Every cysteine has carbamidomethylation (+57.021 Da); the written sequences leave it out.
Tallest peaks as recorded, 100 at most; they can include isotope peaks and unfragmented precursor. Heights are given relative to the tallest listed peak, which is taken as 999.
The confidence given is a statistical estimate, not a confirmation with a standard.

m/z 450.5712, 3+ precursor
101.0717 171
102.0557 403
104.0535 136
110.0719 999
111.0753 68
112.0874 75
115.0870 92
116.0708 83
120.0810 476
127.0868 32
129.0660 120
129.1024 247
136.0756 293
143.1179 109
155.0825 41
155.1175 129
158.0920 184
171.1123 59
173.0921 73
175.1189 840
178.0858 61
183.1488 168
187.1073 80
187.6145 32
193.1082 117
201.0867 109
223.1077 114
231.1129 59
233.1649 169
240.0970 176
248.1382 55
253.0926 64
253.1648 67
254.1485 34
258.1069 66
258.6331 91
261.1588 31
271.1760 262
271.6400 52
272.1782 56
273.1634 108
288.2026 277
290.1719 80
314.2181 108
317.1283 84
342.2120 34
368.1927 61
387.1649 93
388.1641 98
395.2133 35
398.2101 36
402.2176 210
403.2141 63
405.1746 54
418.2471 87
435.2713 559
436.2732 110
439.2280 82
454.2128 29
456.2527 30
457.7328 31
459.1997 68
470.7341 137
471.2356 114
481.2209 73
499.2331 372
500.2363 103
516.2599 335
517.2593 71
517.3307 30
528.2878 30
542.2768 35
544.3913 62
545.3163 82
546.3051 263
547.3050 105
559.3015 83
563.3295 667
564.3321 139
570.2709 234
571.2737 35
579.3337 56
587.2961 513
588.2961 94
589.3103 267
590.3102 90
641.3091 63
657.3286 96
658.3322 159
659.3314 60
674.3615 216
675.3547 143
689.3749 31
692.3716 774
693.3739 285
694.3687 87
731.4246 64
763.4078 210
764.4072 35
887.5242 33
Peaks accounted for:
101.0717 Imm-Q
102.0557 Imm-E
104.0535 Imm-M
112.0874 Imm-R-NH3
120.0810 Imm-F
127.0868 b3-H2O++
158.0920 y1-NH3+
173.0921 AE-CO internal
175.1189 y1+
201.0867 AE internal
233.1649 FI-CO internal
240.0970 EQ-H2O internal
253.1648 b3-H2O+
254.1485 b3-NH3+
258.1069 EQ internal
258.6331 b5++
261.1588 FI internal
271.1760 b3+
272.1782 b3+ isotope
288.2026 y2+
317.1283 AMN internal
387.1649 EQF-H2O internal
388.1641 AAMN internal
402.2176 b4+
405.1746 EQF internal
418.2471 y3-NH3+
435.2713 y3+
436.2732 y3+ isotope
499.2331 b5-NH3+
500.2363 b5-NH3+ isotope
516.2599 b5+
517.2593 b5+ isotope
545.3163 y4-H2O+
546.3051 y4-NH3+
547.3050 y4-NH3+ isotope
559.3015 a6+
563.3295 y4+
564.3321 y4+ isotope
570.2709 b6-NH3+
571.2737 b6-NH3+ isotope
587.2961 b6+
588.2961 b6+ isotope
641.3091 b7-NH3+
658.3322 b7+
659.3314 b7+ isotope
674.3615 y5-H2O+
675.3547 prec++
692.3716 y5+
693.3739 y5+ isotope
763.4078 y6+
764.4072 y6+ isotope
Proposed peptide: KAAMNAAEQFIR [99%]
Modifications: none; Elemental formula: C58H96N18O17S; Monoisotopic mass: 1348.6922 Da; Share of listed intensity explained: 67%; Bond coverage: 9 of 11; From protein: Gelsolin (LOC106584171, A0A1S3PAL0); Position in protein: 299-310

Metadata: The specimen is from Salmo salar. The sample: material: skin mucus; time: 7 weeks of feeding. The enzyme used for digestion was trypsin. Tandem mass spectra were obtained on Q Exactive by means of HCD fragmentation.